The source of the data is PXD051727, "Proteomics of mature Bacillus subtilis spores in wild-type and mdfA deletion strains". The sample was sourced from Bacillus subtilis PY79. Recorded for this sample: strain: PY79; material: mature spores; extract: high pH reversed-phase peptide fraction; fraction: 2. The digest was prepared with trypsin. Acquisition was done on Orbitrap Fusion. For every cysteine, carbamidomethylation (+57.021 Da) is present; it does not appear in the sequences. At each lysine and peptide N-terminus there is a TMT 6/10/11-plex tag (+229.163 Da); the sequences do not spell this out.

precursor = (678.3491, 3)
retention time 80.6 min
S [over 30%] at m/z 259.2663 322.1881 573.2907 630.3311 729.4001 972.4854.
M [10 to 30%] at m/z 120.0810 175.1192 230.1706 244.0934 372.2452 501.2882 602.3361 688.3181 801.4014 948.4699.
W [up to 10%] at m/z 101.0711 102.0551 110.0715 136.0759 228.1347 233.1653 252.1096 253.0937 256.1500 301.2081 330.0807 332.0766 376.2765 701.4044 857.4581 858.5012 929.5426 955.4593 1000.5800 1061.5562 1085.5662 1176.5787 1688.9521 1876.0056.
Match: AAEEVQDLFIN[Deamidated]HNFR 0.98
Modified residues: deamidation on N11; Calculated mass: 2032.0217 Da; Cleavages seen: 13 of 14; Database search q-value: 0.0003; From protein: Glycerol-3-phosphate dehydrogenase [NAD(P)+] (gpsA, P46919); Measured neutral mass: 2032.025 Da; Order taken from the database: H12-N13
Fragment assignments:
- y1, 175.1192
- y2, 322.1881
- y4, 573.2907
- y5, 688.3181
- y6, 801.4014
- y7, 948.4699
- y8, 1061.5562
- y9, 1176.5787
- b1, 301.2081
- b2, 372.2452
- b3, 501.2882
- b4, 630.3311
- b5, 729.4001
- b6, 857.4581
- b7, 972.4854
- b8, 1085.5662
- b7-17, 955.4593
- a4, 602.3361
- a5, 701.4044
- internal VQ, 228.1347
- internal QD, 244.0934
- internal HN, 252.1096
- internal N[Deamidated]H, 253.0937
- Q immonium, 101.0711
- E immonium, 102.0551
- H immonium, 110.0715
- F immonium, 120.0810
- cleaved tag, 230.1706